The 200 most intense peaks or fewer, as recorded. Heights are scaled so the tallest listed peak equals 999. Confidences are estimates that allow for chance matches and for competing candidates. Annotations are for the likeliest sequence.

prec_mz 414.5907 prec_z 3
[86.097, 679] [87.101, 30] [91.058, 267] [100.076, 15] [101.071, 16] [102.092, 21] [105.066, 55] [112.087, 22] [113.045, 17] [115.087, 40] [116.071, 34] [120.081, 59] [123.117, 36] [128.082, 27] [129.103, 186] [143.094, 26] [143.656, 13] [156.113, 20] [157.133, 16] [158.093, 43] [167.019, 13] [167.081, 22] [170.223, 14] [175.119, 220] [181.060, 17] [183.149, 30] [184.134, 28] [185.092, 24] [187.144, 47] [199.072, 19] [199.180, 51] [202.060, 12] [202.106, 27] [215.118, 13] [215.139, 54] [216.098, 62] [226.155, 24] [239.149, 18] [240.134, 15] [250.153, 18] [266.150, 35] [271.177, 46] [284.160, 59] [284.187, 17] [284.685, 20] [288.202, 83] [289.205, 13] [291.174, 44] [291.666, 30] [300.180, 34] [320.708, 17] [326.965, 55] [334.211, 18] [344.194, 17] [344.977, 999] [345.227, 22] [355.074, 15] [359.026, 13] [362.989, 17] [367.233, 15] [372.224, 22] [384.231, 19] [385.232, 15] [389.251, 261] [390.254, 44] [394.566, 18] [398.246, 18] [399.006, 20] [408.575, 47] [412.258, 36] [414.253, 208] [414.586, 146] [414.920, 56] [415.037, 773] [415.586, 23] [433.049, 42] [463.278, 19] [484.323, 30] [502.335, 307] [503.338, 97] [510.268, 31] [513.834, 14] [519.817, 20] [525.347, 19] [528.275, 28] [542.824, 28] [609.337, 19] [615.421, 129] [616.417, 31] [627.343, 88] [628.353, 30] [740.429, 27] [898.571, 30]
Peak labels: 86.097 imm(L/I), 502.335 y4, 389.251 y3, 175.119 y1, 615.421 y5, 503.338 y4 iso1, 627.343 b6, 288.202 y2, 216.098 b2, 284.160 internal-PSV, 215.139 internal-LT, 187.144 internal-LT-CO, 271.177 y2-NH3, 390.254 y3 iso1, 158.093 y1-NH3, 412.258 internal-KPSV, 266.150 internal-PSV-H2O, 510.268 b5-H2O, 484.323 y4-H2O, 898.571 y8, 87.101 imm(L/I) iso1, 528.275 b5, 740.429 b7, 185.092 internal-PS, 226.155 internal-KP, 372.224 y3-NH3, 112.087 imm(R-NH3), 167.081 internal-PS-H2O, 609.337 b6-H2O, 199.072 b2-NH3, 344.194 b3, 101.071 imm(Q), 513.834 y9^2+, 289.205 y2 iso1
Potential peptides:
#1 SQKPSVLLTLR (99%)
Mods: none; Mass error: -0.0 ppm; Precursor neutral mass: 1240.750 Da; Residues whose order the peaks leave open: S1-Q2, P4-S5

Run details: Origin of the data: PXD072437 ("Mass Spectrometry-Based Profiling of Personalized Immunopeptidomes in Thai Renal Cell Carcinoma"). Material from Homo sapiens was analysed. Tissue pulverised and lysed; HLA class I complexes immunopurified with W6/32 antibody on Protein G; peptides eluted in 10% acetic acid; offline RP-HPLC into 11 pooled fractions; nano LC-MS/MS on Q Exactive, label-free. Conditions of this sample: material: kidney tumour tissue; clinical group: renal cell carcinoma; extract: HLA class I immunopeptides (W6/32 immunoprecipitation); fraction: 3. Peptides analyzed as is, no protease digest. The mass spectrometer was Q Exactive HF.